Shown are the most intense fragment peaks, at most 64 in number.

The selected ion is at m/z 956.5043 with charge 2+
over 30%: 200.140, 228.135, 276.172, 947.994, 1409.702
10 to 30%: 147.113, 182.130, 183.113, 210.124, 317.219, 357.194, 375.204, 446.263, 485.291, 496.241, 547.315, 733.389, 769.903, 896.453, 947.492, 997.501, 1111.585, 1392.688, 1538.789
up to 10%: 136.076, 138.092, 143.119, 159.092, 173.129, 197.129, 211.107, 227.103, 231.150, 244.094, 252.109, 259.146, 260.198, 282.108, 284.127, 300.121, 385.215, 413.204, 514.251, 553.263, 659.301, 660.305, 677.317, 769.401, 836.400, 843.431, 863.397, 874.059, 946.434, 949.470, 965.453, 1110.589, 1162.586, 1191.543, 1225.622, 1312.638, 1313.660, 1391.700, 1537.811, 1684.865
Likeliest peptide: QVFKPSDLTYWTEGLK - confident
Calculated mass: 1910.9778 Da; Precursor error: +8.5 ppm; Intensity explained: 79%; Backbone bonds with an ion: 14 of 15; Organism: Dictyostelium discoideum; Order not shown by the fragments: Q1-V2
Fragment annotation: {"immonium Y": 136.076, "y1": 147.113, "immonium W": 159.092, "a2": 200.140, "b2-H2O": 210.124, "b2-NH3": 211.107, "b2": 228.135, "y2": 260.198, "int. FK": 276.172, "int. PSD-H2O": 282.108, "int. PSD": 300.121, "y3": 317.219, "b3-H2O": 357.194, "b3": 375.204, "int. PSDL": 413.204, "y4": 446.263, "b4-H2O": 485.291, "int. PSDLT": 514.251, "y5": 547.315, "int. PSDLTY": 677.317, "y6": 733.389, "y13(2+)": 769.401, "y13(2+) isotope": 769.903, "y7": 896.453, "parent-H2O(2+)": 947.492, "parent-NH3(2+)": 947.994, "y8": 997.501, "y9": 1110.589, "y9 isotope": 1111.585, "b10-NH3": 1162.586, "y10": 1225.622, "y11": 1312.638, "y12-H2O": 1391.700, "y12": 1409.702, "y14": 1684.865}

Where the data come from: The material is from Dictyostelium discoideum. The study identifies the PripA-TbcrA complex acting as a Rab GAP cascade during macropinosome maturation in Dictyostelium. Proteins bound to PripA-GFP were pulled down with anti-GFP beads, separated by SDS-PAGE, and each lane was cut into three slices for LC-MS/MS. The sample was digested using trypsin. The instrument was Q Exactive, and the fragmentation method was HCD.